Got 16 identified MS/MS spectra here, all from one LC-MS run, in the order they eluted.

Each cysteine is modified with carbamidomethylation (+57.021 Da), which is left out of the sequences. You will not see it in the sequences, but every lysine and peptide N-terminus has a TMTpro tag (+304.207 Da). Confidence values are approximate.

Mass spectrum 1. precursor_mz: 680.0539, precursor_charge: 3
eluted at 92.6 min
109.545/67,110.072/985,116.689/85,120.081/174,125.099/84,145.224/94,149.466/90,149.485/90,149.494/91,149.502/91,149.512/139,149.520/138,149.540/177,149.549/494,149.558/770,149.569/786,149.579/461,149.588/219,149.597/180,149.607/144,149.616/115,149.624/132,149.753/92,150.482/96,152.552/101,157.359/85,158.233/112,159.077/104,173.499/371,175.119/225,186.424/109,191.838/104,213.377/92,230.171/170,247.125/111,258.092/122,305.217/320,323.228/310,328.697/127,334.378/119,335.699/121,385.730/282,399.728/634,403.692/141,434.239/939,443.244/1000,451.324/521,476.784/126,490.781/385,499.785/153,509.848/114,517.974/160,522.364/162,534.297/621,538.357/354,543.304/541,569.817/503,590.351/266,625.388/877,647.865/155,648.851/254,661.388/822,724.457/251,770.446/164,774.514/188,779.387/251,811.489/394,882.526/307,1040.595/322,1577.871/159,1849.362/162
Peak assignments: y_1 at 451.324 | y_2 at 538.357 | y_3 at 625.388 | y_4 at 724.457 | y_5 at 811.489 | y_6 at 882.526 | y_8 at 1040.595 | b_3 at 590.351 | b_4 at 661.388 | b_5(2+) at 399.728 | b_6(2+) at 443.244 | b_7(2+) at 499.785 | b_8(2+) at 543.304 | b_6-H2O(2+) at 434.239 | b_7-H2O(2+) at 490.781 | b_8-H2O(2+) at 534.297 | b_9-H2O(2+) at 569.817 | b_11-H2O(2+) at 648.851 | internal SA at 159.077 | Imm-H at 110.072 | intact tag at 305.217
Plausible peptides:
- VEGAHSLSAASVSSK: secure, 99%
Elemental formula: C75[13C]14H150N20[15N]4O29
Mass error: +2.3 ppm

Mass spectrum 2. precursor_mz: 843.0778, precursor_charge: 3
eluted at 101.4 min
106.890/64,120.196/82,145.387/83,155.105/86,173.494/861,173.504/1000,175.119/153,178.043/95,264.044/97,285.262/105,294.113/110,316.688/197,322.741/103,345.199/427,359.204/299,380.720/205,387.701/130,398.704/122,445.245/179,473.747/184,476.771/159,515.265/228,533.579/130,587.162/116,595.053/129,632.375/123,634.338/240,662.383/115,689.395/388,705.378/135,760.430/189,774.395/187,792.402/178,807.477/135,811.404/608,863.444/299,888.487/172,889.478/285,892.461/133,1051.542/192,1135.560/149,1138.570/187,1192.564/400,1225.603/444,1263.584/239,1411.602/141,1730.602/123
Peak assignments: y_1 at 175.119 | y_3 at 359.204 | y_7 at 892.461 | y_10 at 1135.560 | y_11 at 1192.564 | y_12 at 1263.584 | b_3 at 634.338 | b_4 at 705.378 | b_5 at 792.402 | b_6 at 863.444 | b_5-H2O at 774.395
Plausible peptides:
- EAEASATTAQAGGADYLEQPSR: probable, 90%
Elemental formula: C99[13C]7H168N28[15N]2O41
Mass error: -1.7 ppm

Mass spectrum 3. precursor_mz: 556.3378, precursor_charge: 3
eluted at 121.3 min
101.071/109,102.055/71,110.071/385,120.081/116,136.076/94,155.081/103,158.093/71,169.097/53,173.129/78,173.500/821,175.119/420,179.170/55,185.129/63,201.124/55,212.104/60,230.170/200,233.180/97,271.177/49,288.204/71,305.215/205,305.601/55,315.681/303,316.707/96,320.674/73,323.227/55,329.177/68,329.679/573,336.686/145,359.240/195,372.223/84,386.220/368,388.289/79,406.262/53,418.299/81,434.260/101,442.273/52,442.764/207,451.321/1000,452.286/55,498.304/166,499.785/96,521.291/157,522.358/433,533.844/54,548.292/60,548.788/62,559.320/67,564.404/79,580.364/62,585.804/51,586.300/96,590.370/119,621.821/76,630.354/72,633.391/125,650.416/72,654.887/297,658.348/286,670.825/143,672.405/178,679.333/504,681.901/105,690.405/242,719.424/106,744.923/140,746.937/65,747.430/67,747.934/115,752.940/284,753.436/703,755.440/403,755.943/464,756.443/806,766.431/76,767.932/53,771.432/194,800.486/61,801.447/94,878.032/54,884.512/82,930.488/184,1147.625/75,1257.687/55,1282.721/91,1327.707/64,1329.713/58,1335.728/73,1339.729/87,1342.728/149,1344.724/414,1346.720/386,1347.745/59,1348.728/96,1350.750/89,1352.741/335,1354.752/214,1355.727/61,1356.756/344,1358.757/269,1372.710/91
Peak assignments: y_1 at 175.119 | y_2 at 288.204 | y_3 at 359.240 | y_5 at 559.320 | y_6 at 672.405 | y_7 at 801.447 | y_8 at 930.488 | b_3(2+) at 498.304 | b_5(2+) at 590.370 | b_6(2+) at 654.887 | b_7(2+) at 690.405 | y_1-NH3 at 158.093 | y_2-NH3 at 271.177 | Imm-E at 102.055 | intact tag at 305.215
Plausible peptides:
- KEELAEALR: probable, 90%
Elemental formula: C61[13C]14H129N15[15N]4O22
Mass error: +0.3 ppm

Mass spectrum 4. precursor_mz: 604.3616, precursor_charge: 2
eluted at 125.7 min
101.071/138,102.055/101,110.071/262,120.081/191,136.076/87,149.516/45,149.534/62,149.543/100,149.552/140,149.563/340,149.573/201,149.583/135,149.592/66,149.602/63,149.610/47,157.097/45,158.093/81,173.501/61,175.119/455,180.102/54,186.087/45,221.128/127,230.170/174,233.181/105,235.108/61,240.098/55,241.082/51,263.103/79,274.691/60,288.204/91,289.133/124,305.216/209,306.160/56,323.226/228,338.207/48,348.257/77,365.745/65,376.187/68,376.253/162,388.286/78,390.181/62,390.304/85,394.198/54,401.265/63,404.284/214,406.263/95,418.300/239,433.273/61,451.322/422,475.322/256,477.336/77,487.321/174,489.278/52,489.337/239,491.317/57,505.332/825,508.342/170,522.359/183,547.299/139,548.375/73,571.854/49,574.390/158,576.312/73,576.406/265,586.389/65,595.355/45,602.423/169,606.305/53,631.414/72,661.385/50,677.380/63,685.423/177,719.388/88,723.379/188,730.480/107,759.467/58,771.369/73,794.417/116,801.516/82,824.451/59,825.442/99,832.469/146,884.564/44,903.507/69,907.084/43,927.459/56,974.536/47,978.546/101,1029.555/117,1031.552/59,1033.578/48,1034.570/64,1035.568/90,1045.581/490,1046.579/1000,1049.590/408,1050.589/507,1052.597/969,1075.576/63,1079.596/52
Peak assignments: y_1 at 175.119 | y_2 at 306.160 | y_5 at 606.305 | y_6 at 719.388 | y_7 at 832.469 | b_1 at 376.253 | b_2 at 489.337 | b_3 at 602.423 | b_4 at 730.480 | b_5 at 801.516 | y_1-NH3 at 158.093 | y_2-NH3 at 289.133 | y_3-NH3 at 390.181 | a_1 at 348.257 | precursor-H2O(2+) at 595.355 | Imm-Q at 101.071 | intact tag at 305.216
Plausible peptides:
- AILQATMR: probable, 90%
Elemental formula: C46[13C]7H95N13[15N]2O14S
Mass error: +0.6 ppm

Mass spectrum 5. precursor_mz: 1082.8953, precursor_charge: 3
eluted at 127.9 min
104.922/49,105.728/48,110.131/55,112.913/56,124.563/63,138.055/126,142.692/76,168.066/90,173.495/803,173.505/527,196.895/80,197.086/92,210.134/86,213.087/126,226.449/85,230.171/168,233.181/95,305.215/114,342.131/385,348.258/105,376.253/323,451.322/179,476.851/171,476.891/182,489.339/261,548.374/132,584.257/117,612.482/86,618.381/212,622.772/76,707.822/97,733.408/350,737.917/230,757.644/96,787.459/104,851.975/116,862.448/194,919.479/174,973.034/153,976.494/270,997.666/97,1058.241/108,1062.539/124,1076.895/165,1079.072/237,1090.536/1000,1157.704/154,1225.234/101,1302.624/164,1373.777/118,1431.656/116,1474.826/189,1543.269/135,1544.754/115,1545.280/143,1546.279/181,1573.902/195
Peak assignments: y_1 at 451.322 | y_3 at 997.666 | y_4 at 1157.704 | y_6 at 1373.777 | y_7 at 1474.826 | y_7(2+) at 737.917 | y_8 at 1573.902 | y_8(2+) at 787.459 | y_9(2+) at 851.975 | y_11(2+) at 973.034 | y_13(2+) at 1079.072 | b_1 at 376.253 | b_2 at 489.339 | b_3 at 618.381 | b_4 at 733.408 | b_5 at 862.448 | b_6 at 919.479 | b_7 at 976.494 | b_8 at 1090.536 | b_10 at 1302.624 | b_11 at 1431.656 | b_12 at 1544.754 | a_1 at 348.258 | a_8 at 1062.539 | precursor-H2O(3+) at 1076.895 | internal PD at 213.087 | internal PDE at 342.131 | internal PDEIE at 584.257 | intact tag at 305.215
Plausible peptides:
- AIEDEGGNPDEIEVTSECNKK: secure, 99%
Elemental formula: C118[13C]21H227N29[15N]6O50S
Mass error: +3.0 ppm

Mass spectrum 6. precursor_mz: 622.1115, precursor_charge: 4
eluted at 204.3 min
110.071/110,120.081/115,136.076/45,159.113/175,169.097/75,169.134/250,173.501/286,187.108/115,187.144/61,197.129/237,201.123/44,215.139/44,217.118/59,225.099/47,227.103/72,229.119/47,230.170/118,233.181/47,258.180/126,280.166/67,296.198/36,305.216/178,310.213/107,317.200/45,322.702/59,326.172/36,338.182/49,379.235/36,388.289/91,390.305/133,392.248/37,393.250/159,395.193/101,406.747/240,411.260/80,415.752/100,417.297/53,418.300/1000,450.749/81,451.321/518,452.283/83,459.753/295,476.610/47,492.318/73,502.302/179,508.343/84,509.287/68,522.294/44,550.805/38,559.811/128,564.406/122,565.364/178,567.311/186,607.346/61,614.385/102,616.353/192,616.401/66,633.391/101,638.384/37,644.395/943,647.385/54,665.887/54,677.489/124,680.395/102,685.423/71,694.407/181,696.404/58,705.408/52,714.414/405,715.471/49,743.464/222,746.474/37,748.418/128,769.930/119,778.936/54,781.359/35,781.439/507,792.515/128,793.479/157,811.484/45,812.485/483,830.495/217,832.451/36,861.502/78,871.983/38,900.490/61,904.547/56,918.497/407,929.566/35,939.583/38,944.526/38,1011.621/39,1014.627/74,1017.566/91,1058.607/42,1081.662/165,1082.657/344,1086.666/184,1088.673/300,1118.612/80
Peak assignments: y_1 at 451.321 | y_2 at 565.364 | y_3 at 694.407 | y_4 at 781.439 | y_5 at 918.497 | y_5(2+) at 459.753 | y_6 at 1017.566 | y_6(2+) at 509.287 | y_7 at 1118.612 | y_7(2+) at 559.811 | y_8(2+) at 616.353 | y_9(2+) at 665.887 | y_10(2+) at 714.414 | y_10(3+) at 476.610 | y_11(2+) at 778.936 | y_13(2+) at 871.983 | b_1 at 418.300 | b_3 at 644.395 | b_4 at 743.464 | b_5 at 830.495 | b_6 at 929.566 | b_7 at 1058.607 | y_5-H2O at 900.490 | y_5-H2O(2+) at 450.749 | y_7-H2O(2+) at 550.805 | y_8-H2O(2+) at 607.346 | y_10-H2O(2+) at 705.408 | y_11-H2O(2+) at 769.930 | b_5-H2O at 812.485 | a_1 at 390.305 | a_3 at 616.401 | a_4 at 715.471 | internal VS-CO at 159.113 | internal VS-H2O at 169.097 | internal PV-CO at 169.134 | internal VS at 187.108 | internal LT-CO at 187.144 | internal PV at 197.129 | internal TV at 201.123 | internal LT at 215.139 | internal HS at 225.099 | internal PE at 227.103 | internal EV at 229.119 | internal PVL at 310.213 | internal PEV at 326.172 | internal TVH at 338.182 | internal PVLT at 411.260 | internal PVLTVH at 647.385 | Imm-H at 110.071 | intact tag at 305.216
Plausible peptides:
- LPEVSVEPVLTVHSENK: secure, 99%
Elemental formula: C99[13C]14H187N23[15N]4O34
Mass error: +3.4 ppm

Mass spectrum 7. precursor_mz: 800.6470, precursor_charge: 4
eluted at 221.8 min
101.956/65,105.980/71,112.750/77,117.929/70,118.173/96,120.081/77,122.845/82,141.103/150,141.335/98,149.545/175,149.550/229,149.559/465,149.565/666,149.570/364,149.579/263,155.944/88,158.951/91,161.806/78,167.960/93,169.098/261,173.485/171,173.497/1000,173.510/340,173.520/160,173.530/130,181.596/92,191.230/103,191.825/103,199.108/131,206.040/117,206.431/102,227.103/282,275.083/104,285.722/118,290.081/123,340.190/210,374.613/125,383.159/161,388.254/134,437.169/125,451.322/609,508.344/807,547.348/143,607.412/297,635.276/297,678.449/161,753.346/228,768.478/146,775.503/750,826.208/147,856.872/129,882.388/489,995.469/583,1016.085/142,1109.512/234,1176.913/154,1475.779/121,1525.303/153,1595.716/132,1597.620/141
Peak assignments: y_1 at 451.322 | y_2 at 508.344 | y_3 at 607.412 | y_4 at 678.449 | y_5 at 775.503 | y_5(2+) at 388.254 | b_4 at 753.346 | b_5 at 882.388 | b_6 at 995.469 | b_7 at 1109.512 | internal PEL at 340.190
Plausible peptides:
- DMSDELNCEEPVPELSSSTPAVGK: probable, 90%
Elemental formula: C122[13C]14H221N29[15N]4O50S2
Mass error: +1.0 ppm

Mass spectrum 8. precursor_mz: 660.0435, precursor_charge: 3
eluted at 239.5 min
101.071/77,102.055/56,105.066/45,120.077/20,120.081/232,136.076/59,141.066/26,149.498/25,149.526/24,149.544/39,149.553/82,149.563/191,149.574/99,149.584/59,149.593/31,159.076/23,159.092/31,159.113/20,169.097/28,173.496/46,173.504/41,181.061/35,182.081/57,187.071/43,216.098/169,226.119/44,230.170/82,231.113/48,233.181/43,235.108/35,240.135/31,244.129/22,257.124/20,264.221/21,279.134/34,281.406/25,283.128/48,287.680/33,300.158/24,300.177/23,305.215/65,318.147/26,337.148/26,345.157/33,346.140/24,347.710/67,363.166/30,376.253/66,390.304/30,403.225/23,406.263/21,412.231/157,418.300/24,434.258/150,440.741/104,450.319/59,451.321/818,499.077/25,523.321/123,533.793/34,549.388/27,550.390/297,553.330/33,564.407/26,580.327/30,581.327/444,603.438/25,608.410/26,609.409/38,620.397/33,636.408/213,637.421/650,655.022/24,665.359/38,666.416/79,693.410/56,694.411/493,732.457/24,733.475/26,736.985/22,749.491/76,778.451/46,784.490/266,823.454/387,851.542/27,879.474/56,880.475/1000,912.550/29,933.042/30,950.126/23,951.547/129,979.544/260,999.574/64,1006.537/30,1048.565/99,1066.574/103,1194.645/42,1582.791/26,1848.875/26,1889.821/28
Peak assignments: y_1 at 451.321 | y_2 at 550.390 | y_3 at 637.421 | y_4 at 784.490 | y_5 at 912.550 | y_6 at 999.574 | b_1 at 434.258 | b_2 at 581.327 | b_3 at 694.411 | b_4 at 823.454 | b_5 at 880.475 | b_6 at 979.544 | b_7 at 1066.574 | b_8 at 1194.645 | y_3-NH3 at 620.397 | b_7-H2O at 1048.565 | a_1 at 406.263 | a_2 at 553.330 | a_3 at 666.416 | a_6 at 951.547 | internal EG-CO at 159.076 | internal EG at 187.071 | internal SQ at 216.098 | internal GVS-H2O at 226.119 | internal FS at 235.108 | internal GVS at 244.129 | internal IEG at 300.158 | internal SQF-H2O at 345.157 | internal SQF at 363.166 | Imm-Q at 101.071 | Imm-E at 102.055 | Imm-F at 120.081 | intact tag at 305.215
Plausible peptides:
- EFIEGVSQFSVK: secure, 99%
Elemental formula: C79[13C]14H146N16[15N]4O26
Mass error: +0.9 ppm

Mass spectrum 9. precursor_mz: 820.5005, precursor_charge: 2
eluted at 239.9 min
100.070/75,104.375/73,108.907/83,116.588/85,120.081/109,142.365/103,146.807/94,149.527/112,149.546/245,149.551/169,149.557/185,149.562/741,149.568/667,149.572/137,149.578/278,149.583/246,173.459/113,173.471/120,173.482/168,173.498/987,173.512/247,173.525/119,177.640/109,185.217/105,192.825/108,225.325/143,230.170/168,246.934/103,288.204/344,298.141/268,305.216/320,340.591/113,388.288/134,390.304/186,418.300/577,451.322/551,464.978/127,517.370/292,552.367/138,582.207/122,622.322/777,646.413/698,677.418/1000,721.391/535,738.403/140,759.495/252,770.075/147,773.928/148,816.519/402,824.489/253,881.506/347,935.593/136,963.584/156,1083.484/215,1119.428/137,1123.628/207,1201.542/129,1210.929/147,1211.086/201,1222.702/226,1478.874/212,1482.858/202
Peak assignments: y_1 at 451.322 | y_3 at 677.418 | y_4 at 824.489 | y_5 at 881.506 | y_7 at 1123.628 | y_8 at 1222.702 | b_1 at 418.300 | b_2 at 517.370 | b_3 at 646.413 | b_4 at 759.495 | b_5 at 816.519 | b_6 at 963.584 | a_1 at 390.304 | a_6 at 935.593 | Imm-F at 120.081 | intact tag at 305.216
Plausible peptides:
- LVEIGFPEK: secure, 99%
Elemental formula: C65[13C]14H128N12[15N]4O20
Mass error: +1.4 ppm

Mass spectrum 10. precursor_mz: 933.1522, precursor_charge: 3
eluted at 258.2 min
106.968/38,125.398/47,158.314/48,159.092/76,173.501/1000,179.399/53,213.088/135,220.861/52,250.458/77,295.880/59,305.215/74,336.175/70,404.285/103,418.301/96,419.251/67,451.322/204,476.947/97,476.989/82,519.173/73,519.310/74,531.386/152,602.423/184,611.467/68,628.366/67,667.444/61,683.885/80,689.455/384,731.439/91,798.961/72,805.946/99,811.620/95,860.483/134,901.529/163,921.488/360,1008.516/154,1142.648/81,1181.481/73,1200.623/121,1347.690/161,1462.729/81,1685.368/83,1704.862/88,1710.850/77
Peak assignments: y_1 at 451.322 | y_5 at 921.488 | y_6 at 1008.516 | b_1 at 418.301 | b_2 at 531.386 | b_3 at 602.423 | b_4 at 689.455 | b_6 at 901.529 | b_9-H2O at 1142.648 | Imm-W at 159.092 | intact tag at 305.215
Plausible peptides:
- LLASPDASTLENSWSPDEEK: probable, 90%
Elemental formula: C110[13C]14H195N25[15N]4O43
Mass error: +1.2 ppm

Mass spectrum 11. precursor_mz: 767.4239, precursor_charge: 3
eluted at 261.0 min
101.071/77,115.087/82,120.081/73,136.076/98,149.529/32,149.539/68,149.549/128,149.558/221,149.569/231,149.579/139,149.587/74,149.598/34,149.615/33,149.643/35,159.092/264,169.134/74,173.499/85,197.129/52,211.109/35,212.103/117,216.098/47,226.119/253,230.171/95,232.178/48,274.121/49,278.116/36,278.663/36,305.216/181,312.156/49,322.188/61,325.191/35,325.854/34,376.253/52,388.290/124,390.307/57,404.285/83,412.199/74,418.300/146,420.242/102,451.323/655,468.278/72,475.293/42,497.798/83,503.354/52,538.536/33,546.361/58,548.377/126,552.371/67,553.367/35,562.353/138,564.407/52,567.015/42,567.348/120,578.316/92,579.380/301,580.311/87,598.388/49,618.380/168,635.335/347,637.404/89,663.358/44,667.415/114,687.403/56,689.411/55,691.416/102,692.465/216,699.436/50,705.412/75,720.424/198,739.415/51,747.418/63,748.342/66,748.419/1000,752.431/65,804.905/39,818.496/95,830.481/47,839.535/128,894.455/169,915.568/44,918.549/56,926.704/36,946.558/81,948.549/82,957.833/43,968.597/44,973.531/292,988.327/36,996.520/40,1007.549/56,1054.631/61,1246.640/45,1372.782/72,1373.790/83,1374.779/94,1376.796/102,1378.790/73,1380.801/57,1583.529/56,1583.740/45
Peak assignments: y_1 at 451.323 | y_2 at 579.380 | y_3 at 692.465 | y_4 at 839.535 | y_6 at 1054.631 | b_1 at 420.242 | b_3 at 578.316 | b_4 at 635.335 | b_5 at 748.419 | b_7 at 973.531 | b_9 at 1246.640 | y_2-NH3 at 562.353 | a_5 at 720.424 | internal ASG at 216.098 | internal PQW at 412.199 | Imm-Q at 101.071 | Imm-F at 120.081 | Imm-W at 159.092 | intact tag at 305.216
Plausible peptides:
- DASGLPQWSSQFLQK: secure, 99%
Elemental formula: C92[13C]14H164N22[15N]4O30
Mass error: +1.8 ppm

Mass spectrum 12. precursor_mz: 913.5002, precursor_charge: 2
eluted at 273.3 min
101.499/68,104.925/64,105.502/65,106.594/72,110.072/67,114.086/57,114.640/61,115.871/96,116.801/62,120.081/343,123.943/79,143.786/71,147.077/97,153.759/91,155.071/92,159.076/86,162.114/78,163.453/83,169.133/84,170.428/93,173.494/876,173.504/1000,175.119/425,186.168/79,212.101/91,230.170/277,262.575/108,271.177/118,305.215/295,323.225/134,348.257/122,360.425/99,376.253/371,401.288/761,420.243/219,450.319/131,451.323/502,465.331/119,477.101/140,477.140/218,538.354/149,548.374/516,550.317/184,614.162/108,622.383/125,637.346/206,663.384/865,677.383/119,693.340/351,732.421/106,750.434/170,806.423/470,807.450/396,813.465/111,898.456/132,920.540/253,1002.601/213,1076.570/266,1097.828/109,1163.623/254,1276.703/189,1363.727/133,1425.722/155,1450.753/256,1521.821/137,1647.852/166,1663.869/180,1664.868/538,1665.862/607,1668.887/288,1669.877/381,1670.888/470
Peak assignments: y_1 at 175.119 | y_3 at 401.288 | y_5 at 663.384 | y_9 at 1076.570 | y_11 at 1276.703 | y_12 at 1363.727 | y_13 at 1450.753 | b_1 at 376.253 | b_3 at 550.317 | b_4 at 637.346 | b_5 at 750.434 | b_6 at 807.450 | b_7 at 920.540 | b_9 at 1163.623 | b_11 at 1425.722 | y_2-NH3 at 271.177 | b_5-H2O at 732.421 | a_1 at 348.257 | Imm-F at 120.081 | intact tag at 305.215
Plausible peptides:
- ASSSLGLQDFDLLR: secure, 99%
Elemental formula: C74[13C]7H133N19[15N]2O26
Mass error: -2.6 ppm

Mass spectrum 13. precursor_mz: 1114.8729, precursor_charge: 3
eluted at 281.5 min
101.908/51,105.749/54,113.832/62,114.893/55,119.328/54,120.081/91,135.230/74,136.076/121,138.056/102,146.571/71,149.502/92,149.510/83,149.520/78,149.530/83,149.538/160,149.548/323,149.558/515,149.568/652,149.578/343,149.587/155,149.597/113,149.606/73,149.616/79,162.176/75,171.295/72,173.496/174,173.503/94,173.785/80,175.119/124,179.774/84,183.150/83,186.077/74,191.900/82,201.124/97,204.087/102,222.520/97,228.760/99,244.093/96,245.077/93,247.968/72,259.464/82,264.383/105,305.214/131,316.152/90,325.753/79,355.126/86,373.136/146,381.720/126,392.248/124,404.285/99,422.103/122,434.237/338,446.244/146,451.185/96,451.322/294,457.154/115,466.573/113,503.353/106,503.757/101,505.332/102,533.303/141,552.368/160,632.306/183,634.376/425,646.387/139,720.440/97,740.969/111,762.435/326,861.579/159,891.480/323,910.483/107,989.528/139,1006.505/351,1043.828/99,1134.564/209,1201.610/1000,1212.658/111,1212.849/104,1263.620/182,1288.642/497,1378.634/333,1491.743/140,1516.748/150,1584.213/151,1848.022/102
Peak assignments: y_1 at 175.119 | y_4 at 434.237 | y_5 at 533.303 | y_6 at 646.387 | y_9 at 989.528 | y_11 at 1201.610 | y_12 at 1288.642 | y_14 at 1516.748 | b_1 at 392.248 | b_2 at 505.332 | b_3 at 634.376 | b_4 at 762.435 | b_5 at 891.480 | b_6 at 1006.505 | b_7 at 1134.564 | b_9 at 1378.634 | internal DLS at 316.152 | internal QED-H2O at 355.126 | internal QED at 373.136 | internal TSFD at 451.185 | Imm-F at 120.081 | intact tag at 305.214
Plausible peptides:
- SLEQEDQEDITSFDLSPDDEVLVTASR: secure, 99%
Elemental formula: C135[13C]7H225N33[15N]2O57
Mass error: +0.3 ppm

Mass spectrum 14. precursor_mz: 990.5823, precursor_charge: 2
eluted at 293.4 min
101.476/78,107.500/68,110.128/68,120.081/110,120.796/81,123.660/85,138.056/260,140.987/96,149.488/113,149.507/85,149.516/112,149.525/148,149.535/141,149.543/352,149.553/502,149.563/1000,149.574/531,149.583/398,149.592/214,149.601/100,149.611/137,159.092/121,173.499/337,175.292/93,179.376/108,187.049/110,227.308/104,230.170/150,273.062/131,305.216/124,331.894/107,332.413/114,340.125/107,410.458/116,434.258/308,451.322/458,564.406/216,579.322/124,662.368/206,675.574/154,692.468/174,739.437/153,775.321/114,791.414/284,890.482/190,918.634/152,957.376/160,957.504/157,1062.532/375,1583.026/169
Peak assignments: y_1 at 451.322 | y_2 at 564.406 | y_3 at 692.468 | y_5 at 918.634 | b_1 at 434.258 | b_3 at 662.368 | b_4 at 791.414 | b_5 at 890.482 | b_7 at 1062.532 | intact tag at 305.216
Plausible peptides:
- EIDEVGDLLQLK: secure, 99%
Elemental formula: C76[13C]14H152N16[15N]4O28
Mass error: +3.3 ppm

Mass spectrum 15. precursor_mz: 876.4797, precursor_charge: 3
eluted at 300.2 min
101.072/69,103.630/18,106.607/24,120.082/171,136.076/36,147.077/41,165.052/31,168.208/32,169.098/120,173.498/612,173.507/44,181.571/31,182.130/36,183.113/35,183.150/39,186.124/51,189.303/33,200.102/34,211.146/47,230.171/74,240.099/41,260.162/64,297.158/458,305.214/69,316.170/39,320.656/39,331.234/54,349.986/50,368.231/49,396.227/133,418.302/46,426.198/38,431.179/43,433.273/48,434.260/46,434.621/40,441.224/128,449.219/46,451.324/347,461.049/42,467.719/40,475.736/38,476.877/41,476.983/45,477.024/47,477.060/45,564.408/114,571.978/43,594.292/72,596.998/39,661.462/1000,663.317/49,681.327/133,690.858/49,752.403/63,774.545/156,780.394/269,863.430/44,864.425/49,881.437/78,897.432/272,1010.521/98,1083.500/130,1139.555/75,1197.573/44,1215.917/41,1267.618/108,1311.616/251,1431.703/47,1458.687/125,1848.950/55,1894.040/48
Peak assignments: y_1 at 451.324 | y_2 at 564.408 | y_3 at 661.462 | y_3(2+) at 331.234 | y_4 at 774.545 | b_1 at 434.260 | b_2 at 594.292 | b_3 at 681.327 | b_4 at 780.394 | b_5 at 881.437 | b_7 at 1083.500 | b_9 at 1311.616 | b_10 at 1458.687 | b_3-H2O at 663.317 | b_5-H2O at 863.430 | a_4 at 752.403 | internal PA at 169.098 | internal IP-CO at 183.150 | internal IP at 211.146 | internal PAQ at 297.158 | internal FPA at 316.170 | internal PAQV at 396.227 | internal SDLD at 431.179 | Imm-Q at 101.072 | Imm-F at 120.082 | intact tag at 305.214
Plausible peptides:
- ECSVTSDLDFPAQVIPLK: secure, 99%
Elemental formula: C105[13C]14H193N23[15N]4O36S
Mass error: -0.0 ppm

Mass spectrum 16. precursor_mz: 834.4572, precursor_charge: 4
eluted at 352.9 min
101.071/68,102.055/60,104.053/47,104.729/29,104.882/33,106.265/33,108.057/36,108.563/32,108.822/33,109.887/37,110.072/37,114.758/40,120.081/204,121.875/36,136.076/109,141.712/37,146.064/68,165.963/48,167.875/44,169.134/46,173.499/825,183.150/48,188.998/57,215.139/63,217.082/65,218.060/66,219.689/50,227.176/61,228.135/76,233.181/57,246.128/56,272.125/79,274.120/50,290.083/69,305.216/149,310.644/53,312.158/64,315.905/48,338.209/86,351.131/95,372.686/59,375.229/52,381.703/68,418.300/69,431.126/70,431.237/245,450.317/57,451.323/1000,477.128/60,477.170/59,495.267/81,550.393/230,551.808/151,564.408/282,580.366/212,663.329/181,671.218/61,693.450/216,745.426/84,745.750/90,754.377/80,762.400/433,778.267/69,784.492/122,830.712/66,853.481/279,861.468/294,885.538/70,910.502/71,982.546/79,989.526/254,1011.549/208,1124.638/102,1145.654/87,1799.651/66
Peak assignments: y_1 at 451.323 | y_2 at 580.366 | y_3 at 693.450 | y_4 at 853.481 | y_6 at 1011.549 | y_7 at 1124.638 | b_3 at 663.329 | b_4 at 762.400 | b_5 at 861.468 | b_6 at 989.526 | Imm-Q at 101.071 | Imm-E at 102.055 | intact tag at 305.216
Plausible peptides:
- QDDVVQLELPVTEAQQLLSACIEK: probable, 90%
Elemental formula: C133[13C]14H246N32[15N]4O48S
Mass error: +0.3 ppm

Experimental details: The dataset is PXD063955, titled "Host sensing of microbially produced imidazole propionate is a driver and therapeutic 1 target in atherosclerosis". organism=Mus musculus. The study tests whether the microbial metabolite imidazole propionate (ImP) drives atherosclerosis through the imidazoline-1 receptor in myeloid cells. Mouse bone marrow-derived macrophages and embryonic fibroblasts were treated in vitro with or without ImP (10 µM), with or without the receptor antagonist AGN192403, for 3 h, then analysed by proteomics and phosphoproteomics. Cells lysed in 2% SDS/TCEP buffer with protease and phosphatase inhibitors, boiled, clarified; protein digested and analysed by LC-MS/MS on an Orbitrap Fusion, likely isobaric-labelled multiplexes with peptide fractions. Cleaved with trypsin. Mass spectrometer: Orbitrap Fusion. Fragmentation method: HCD.